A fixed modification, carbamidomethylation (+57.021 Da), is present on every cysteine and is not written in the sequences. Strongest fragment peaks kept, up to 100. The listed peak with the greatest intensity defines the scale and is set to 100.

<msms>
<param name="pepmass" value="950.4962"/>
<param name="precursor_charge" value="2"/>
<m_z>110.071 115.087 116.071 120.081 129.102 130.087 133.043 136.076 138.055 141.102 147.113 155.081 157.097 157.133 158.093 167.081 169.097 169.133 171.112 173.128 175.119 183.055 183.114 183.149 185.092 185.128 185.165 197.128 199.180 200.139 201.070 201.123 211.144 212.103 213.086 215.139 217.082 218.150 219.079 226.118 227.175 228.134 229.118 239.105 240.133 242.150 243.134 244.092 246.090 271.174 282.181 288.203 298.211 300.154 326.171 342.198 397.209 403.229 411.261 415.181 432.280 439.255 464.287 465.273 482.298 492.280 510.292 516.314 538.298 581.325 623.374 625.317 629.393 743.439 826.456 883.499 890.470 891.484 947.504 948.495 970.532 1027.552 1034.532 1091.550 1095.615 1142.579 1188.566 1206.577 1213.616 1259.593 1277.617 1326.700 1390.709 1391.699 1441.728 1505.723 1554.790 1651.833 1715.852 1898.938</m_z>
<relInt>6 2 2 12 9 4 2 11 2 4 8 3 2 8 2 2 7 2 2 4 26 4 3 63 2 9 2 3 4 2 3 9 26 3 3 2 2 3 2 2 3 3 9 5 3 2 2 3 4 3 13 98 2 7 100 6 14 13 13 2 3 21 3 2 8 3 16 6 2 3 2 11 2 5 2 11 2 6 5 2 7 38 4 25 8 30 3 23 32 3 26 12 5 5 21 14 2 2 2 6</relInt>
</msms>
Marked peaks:
157.13: a2
158.09: y1-17
175.12: y1
185.13: b2
244.09: internal ADG
271.17: y2-17
282.18: b3
288.20: y2
300.15: internal DLA
326.17: internal PID
397.21: internal APID
403.23: y3
415.18: internal DLAD
439.26: internal PIDL
482.30: a5
492.28: b5-18
510.29: b5
516.31: y4
623.37: b6
625.32: internal PIDLAD
629.39: y5
743.44: y6
883.50: y8-64
890.47: y7
947.50: y8
970.53: y9-64
1027.55: y10-64
1034.53: y9
1091.55: y10
1142.58: y11-64
1188.57: y11-18
1206.58: y11
1213.62: y12-64
1259.59: y12-18
1277.62: y12
1326.70: y13-64
1390.71: y13
1441.73: y14-64
1505.72: y14
1715.85: y16
Likeliest peptide: IAPIDLADGSGM[+15.9949]NLLDIR [99%]
PTMs: oxidation on M12 | Chemical formula: C81H138N22O28S | Error: +0.4 ppm | Share of listed intensity explained: 66% | Bonds covered: 16 of 17 | Observed mass: 1898.978 Da

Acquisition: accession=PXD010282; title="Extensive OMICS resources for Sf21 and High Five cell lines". Species in the dataset: Spodoptera frugiperda and Trichoplusia ni. Conditions of this sample: strain: Sf21; material: cells; extract: tryptic peptides, high pH reversed-phase prefractionated; method: MaxQuant Andromeda peak list, HCD FTMS. Digest: trypsin. These are deconvoluted peaks, so an ion of higher charge, the precursor included, can appear at its 1+ m/z.